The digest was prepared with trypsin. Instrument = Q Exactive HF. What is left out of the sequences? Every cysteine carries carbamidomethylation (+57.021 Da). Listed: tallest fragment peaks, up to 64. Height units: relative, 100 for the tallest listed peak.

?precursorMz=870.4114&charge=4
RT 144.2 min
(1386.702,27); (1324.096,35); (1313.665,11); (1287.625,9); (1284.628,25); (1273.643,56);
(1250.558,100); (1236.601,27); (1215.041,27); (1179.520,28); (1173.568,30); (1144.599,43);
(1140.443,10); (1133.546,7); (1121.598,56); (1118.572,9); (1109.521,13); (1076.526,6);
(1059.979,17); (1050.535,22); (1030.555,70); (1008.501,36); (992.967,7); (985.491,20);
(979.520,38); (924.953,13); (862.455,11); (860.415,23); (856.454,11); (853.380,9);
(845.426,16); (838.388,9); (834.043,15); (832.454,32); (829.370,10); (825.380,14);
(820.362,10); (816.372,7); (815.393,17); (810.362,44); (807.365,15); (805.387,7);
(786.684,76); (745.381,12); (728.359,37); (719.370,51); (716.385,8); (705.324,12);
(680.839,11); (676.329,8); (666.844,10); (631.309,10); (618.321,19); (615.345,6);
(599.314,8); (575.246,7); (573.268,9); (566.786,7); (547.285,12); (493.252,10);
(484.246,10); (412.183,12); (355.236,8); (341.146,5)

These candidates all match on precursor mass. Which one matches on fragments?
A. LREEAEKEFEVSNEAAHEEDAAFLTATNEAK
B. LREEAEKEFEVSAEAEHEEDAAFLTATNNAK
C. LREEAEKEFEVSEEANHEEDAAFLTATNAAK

Answer: B, LREEAEKEFEVSAEAEHEEDAAFLTATNNAK.

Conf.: almost certain, 99%
Labelled peaks:
1250.558 → b22 2+
786.684 → b20 3+
1121.598 → y11
719.370 → y7
810.362 → b21 3+
979.520 → y9
728.359 → b6
1324.096 → b23 2+
832.454 → y8
1179.520 → b20 2+
1215.041 → b21 2+
985.491 → b8
618.321 → y6
815.393 → b14-H2O 2+
1059.979 → y20 2+
834.043 → b22 3+
1109.521 → y21 2+
547.285 → y5
705.324 → b18 3+
856.454 → b7
680.839 → b11 2+
484.246 → b8-H2O 2+
631.309 → b10 2+
493.252 → b8 2+
599.314 → b5
992.967 → b17 2+
566.786 → b9 2+
Probable co-eluting peptide: AIVAIENPADVSVISSR (2+), giving b4 355.236, y10 1030.555, y11 1144.599, y12 1273.643